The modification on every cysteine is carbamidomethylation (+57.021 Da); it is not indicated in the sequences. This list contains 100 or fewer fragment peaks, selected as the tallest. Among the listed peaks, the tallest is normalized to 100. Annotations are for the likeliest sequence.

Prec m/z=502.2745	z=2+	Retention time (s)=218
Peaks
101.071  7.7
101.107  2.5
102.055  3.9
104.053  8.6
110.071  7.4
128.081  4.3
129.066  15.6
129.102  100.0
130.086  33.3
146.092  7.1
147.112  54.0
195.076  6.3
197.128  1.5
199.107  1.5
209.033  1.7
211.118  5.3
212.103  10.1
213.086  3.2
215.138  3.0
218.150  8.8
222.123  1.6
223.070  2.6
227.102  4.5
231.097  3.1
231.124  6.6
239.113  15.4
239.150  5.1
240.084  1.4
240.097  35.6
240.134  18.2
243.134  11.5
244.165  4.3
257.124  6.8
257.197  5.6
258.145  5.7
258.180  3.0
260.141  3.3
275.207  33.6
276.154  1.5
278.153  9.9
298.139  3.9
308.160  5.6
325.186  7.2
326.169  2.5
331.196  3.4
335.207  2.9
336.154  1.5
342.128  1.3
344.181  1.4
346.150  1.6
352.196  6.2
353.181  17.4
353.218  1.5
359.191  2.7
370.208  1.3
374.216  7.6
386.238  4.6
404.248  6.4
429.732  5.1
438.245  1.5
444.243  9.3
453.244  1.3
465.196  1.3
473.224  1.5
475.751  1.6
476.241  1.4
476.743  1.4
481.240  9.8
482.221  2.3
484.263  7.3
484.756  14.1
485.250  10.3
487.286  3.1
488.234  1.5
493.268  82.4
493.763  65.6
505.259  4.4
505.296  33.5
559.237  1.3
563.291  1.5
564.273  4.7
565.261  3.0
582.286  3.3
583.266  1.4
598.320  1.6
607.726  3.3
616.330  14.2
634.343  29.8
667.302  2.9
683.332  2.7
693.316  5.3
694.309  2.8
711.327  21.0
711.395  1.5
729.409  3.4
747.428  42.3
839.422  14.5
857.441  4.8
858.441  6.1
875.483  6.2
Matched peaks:
147.112 → y(1) +K
275.207 → y(2) +K
404.248 → y(3) +E
505.296 → y(4) +T
634.343 → y(5) +E
747.428 → y(6) +L
374.216 → y(6)^2
875.483 → y(7) +Q
438.245 → y(7)^2
257.124 → b(2) +QQ
370.208 → b(3) +L
857.441 → b(7)
129.102 → y(1)-H2O
130.086 → y(1)-NH3
257.197 → y(2)-H2O
258.180 → y(2)-NH3
386.238 → y(3)-H2O
487.286 → y(4)-H2O
616.330 → y(5)-H2O
729.409 → y(6)-H2O
429.732 → y(7)-NH3^2
239.113 → b(2)-H2O
240.097 → b(2)-NH3
352.196 → b(3)-H2O
353.181 → b(3)-NH3
481.240 → b(4)-H2O
482.221 → b(4)-NH3
582.286 → b(5)-H2O
583.266 → b(5)-NH3
711.327 → b(6)-H2O
839.422 → b(7)-H2O
101.071 → a(1)
493.268 → precursor-H2O^2
493.763 → precursor-NH3^2
213.086 → internal ET-H2O
215.138 → internal LE-CO
231.097 → internal ET
240.134 → internal EK-H2O
243.134 → internal LE
258.145 → internal EK
326.169 → internal LET-H2O
344.181 → internal LET
359.191 → internal TEK
473.224 → internal LETE
488.234 → internal ETEK
101.107 → imm. K
102.055 → imm. E
First choice: QQLETEKK
Confidence: near certain, 99%
Elemental formula: C42H74N12O16
Calculated mass: 1002.5346 Da
Backbone bonds with an ion: 7 of 7
Protein's organism: Homo sapiens
Neutral mass: 1002.534 Da
Order not fixed by the main ion series: none

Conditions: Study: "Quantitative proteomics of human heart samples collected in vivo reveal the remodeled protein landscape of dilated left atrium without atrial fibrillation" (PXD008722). Species: Homo sapiens. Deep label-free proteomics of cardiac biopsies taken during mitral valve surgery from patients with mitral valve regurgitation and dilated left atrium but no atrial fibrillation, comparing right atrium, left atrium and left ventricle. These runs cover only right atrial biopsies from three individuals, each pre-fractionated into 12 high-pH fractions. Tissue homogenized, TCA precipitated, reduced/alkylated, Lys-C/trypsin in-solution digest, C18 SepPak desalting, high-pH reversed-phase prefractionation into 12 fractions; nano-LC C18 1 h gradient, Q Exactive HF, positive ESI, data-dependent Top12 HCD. Sample details: material: right atrium biopsy; clinical group: mitral valve regurgitation; fraction: 3. Cleaved with trypsin. Ions fragmented via HCD.